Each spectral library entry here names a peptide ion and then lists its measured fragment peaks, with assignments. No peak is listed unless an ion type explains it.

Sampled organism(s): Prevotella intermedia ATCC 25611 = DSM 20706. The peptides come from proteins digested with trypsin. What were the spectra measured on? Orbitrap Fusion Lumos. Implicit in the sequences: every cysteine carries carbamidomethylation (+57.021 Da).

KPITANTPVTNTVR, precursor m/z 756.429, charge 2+
175.119;74 y1
226.154;35 b2
321.228;38 b3-H2O
503.299;23 b10-H2O++
747.427;83 precursor-H2O++
786.449;96 y7
887.500;37 y8
1001.539;44 y9
1072.568;54 y10
1173.625;100 y11
1286.709;65 y12
1383.747;48 y13
Confidence in the match: very high

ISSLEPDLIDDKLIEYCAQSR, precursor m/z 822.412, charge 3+
136.075;11 Y immonium
173.128;42 a2
175.119;11 y1
183.113;16 b2-H2O
201.123;48 b2
213.087;32 int. PD
215.139;8 int. LE-CO
243.134;21 int. LE
270.145;62 b3-H2O
288.155;21 b3
312.155;8 int. SLE-H2O
326.171;52 int. PDL
330.166;9 int. SLE
359.156;6 int. DDK
383.229;10 b4-H2O
390.210;8 y3
417.198;24 int. SSLE
439.255;7 int. PDLI
461.247;12 y4
530.280;6 b5
554.282;17 int. PDLID
621.277;22 y5
669.309;12 int. PDLIDD
784.341;43 y6
862.437;12 y14++
913.382;64 y7
919.949;7 y15++
959.972;8 y16-NH3++
968.477;100 y16++
1023.994;19 y17-H2O++
1026.466;75 y8
1032.995;14 y17++
1089.534;7 y18++
1133.055;9 y19++
1139.550;48 y9
1176.572;11 y20++
1267.644;23 y10
1382.672;26 y11
1497.698;43 y12
1610.783;14 y13
1935.954;6 y16
Confidence in the match: very high

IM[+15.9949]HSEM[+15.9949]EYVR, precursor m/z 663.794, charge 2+
110.071;41 H immonium
175.118;24 y1
197.128;22 b2-CH4SO
501.735;100 y8-CH4SO++
533.735;96 y8++
575.255;57 y9-CH4SO++
607.253;41 y9++
631.797;79 precursor-CH4SO++
842.372;45 y6
865.403;44 y7-CH4SO
929.406;79 y7
1002.467;55 y8-CH4SO
1066.462;95 y8
Confidence in the match: very high

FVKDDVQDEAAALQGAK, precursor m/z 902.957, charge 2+
120.080;24 F immonium
129.102;100 y1-H2O
130.086;7 y1-NH3
147.113;18 y1
218.149;8 y2
219.149;43 a2
228.170;8 int. VK
244.129;11 int. KD
247.144;9 b2
275.171;27 y3
359.156;15 int. KDD
385.219;11 y4-H2O
386.203;11 y4-NH3
387.151;6 int. DEAA
403.230;33 y4
458.190;8 int. DDVQ
458.225;16 int. VKDD
472.253;5 b4-H2O
490.267;14 b4
516.314;23 y5
538.748;5 b9++
587.351;28 y6
605.294;21 b5
658.388;17 y7
676.367;9 a6
704.363;14 b6
729.425;18 y8
771.382;8 y15-NH3++
779.890;45 y15++
829.424;5 y16++
829.918;6 y16++ 13C
858.467;21 y9
893.958;5 precursor-H2O++
947.447;7 b8
973.496;31 y10
1083.540;6 y11-H2O
1084.529;21 y11-NH3
1101.551;41 y11
1200.620;18 y12
1289.601;6 b12
1315.649;21 y13
1430.674;32 y14
1558.768;15 y15
Confidence in the match: very high

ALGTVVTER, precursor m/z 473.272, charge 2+
86.096;82 L/I immonium
157.133;85 a2
175.119;53 y1
185.128;31 b2
201.123;9 int. TV
242.149;13 b3
372.205;12 y7-H2O++
405.209;17 y3
504.277;34 y4
603.346;27 y5
743.404;20 y7-H2O
761.416;100 y7
Confidence in the match: very high

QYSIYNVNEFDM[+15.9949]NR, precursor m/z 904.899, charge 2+
120.081;17 F immonium
136.075;47 Y immonium
175.119;46 y1
264.134;67 a2
274.119;22 b2-H2O
292.129;41 b2
343.162;15 int. VNE
361.151;71 b3-H2O
362.133;20 b3-NH3
372.199;38 y3-CH4SO
379.161;33 b3
436.197;41 y3
474.235;15 b4-H2O
475.218;23 b4-NH3
634.294;24 y5-CH4SO
698.295;29 y5
763.334;15 y6-CH4SO
877.382;60 y7-CH4SO
895.891;14 precursor-H2O++
941.377;54 y7
976.449;39 y8-CH4SO
1040.441;18 y8
1090.490;90 y9-CH4SO
1154.490;48 y9
1253.554;100 y10-CH4SO
1317.552;45 y10
1430.642;16 y11
1453.669;64 y12-CH4SO
1517.665;31 y12
Confidence in the match: very high